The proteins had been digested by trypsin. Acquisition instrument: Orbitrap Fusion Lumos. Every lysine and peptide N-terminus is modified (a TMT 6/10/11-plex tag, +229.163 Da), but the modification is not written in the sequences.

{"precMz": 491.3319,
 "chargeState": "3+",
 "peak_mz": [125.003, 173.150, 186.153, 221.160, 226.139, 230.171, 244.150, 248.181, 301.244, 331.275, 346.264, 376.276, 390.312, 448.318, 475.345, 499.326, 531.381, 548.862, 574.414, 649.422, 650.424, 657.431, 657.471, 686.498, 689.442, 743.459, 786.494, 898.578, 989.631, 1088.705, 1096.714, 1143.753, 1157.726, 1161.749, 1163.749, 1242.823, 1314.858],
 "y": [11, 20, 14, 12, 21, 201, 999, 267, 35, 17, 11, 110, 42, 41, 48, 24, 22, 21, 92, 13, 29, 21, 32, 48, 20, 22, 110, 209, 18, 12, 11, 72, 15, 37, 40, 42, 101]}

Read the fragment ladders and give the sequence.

Neutral precursor mass: 1470.974 Da, from m/z 491.3319 at charge 3+.

y fragments, read from the C-terminus, starting with one water and one proton (19.018):
y1 376.276: +357.258 = K(+229.16)
y2 475.345: +99.069 = V
y3 574.414: +99.069 = V
y4 689.442: +115.028 = D
y5 786.494: +97.052 = P
y6 1143.753: +357.259 = K(+229.16)
Difference between MH+ and the last y ion: 328.23 = V with the terminal +229.16

The b ions, taken from the N-terminus, build up from a proton (1.007):
b2 686.498: +685.491 = a gap that may be K(+229.16) + V, after taking off the terminal +229.16 (this step gives no order)
b4 898.578: +212.080 = a gap that may be D + P (this step gives no order)
b6 1096.714: +198.136 = perhaps V + V
From the last b ion to the whole peptide (MH+, less water): 357.26 = K(+229.16)

It matches VKPDVVK, which is 1470.974 Da by calculation.

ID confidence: very high, 99%
Interpreted peaks: 376.276 y1, 475.345 y2, 574.414 y3, 689.442 y4, 786.494 y5, 1143.753 y6, 686.498 b2, 898.578 b4, 499.326 b5++, 1096.714 b6, 548.862 b6++, 301.244 a1, 230.171 whole tag